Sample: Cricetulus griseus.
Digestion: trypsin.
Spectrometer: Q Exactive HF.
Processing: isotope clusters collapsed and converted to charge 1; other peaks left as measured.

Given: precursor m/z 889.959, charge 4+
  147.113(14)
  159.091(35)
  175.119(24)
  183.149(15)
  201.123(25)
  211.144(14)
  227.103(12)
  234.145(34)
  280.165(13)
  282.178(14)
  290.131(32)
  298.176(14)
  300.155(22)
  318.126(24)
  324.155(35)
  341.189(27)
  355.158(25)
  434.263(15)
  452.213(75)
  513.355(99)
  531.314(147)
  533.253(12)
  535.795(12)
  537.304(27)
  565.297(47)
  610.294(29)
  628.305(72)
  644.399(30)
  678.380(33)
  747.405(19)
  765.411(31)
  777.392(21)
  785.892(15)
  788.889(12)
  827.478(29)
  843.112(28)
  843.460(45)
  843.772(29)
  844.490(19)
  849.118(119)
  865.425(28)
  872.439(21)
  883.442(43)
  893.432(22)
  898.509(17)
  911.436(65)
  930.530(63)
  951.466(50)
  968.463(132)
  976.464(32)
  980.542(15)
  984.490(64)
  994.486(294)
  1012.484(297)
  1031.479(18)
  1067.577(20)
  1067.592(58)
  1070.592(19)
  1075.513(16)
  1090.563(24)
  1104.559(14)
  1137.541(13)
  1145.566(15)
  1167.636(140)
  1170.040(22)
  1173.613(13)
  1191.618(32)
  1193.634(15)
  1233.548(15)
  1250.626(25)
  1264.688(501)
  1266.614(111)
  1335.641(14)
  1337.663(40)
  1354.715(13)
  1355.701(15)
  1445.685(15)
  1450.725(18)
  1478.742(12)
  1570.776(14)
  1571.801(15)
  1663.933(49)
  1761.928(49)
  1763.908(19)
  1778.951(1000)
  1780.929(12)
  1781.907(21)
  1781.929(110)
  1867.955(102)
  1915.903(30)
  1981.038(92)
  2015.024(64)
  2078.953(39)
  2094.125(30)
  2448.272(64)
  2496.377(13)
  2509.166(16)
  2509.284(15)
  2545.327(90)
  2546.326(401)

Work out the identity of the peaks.
1012.484 is b8 | 994.486 is b8-H2O | 531.314 is y5 | 849.118 is y23^3 | 1867.955 is y17 | 1981.038 is y18 | 2545.327 is y23 | 452.213 is internal PPEQ | 628.305 is b5 | 911.436 is b7 | 984.490 is a8 | 2448.272 is y22 | 930.530 is y9 | 565.297 is internal PPEQI | 883.442 is a7 | 159.091 is imm. W | 324.155 is internal PPE | 234.145 is y2 | 678.380 is internal PPEQIL | 644.399 is y6 | 2094.125 is y19 | 610.294 is b5-H2O | 355.158 is internal PEQ | 201.123 is a2 | 893.432 is b7-H2O | 777.392 is y14-NH3^2 | 1067.577 is y10 | 1763.908 is y16-NH3 | 1445.685 is b12-H2O | 785.892 is y14^2 | 434.263 is y4 | 298.176 is internal LSP | 1570.776 is y14 | 1335.641 is b11 | 147.113 is y1 | 280.165 is internal LSP-H2O | 1354.715 is y12 | 788.889 is b13^2 | 1780.929 is y16

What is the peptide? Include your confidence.
EVQRDPWTPPEQILSPLSEWTHSAQLPSLSK [very high]

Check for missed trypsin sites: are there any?
1: after R4.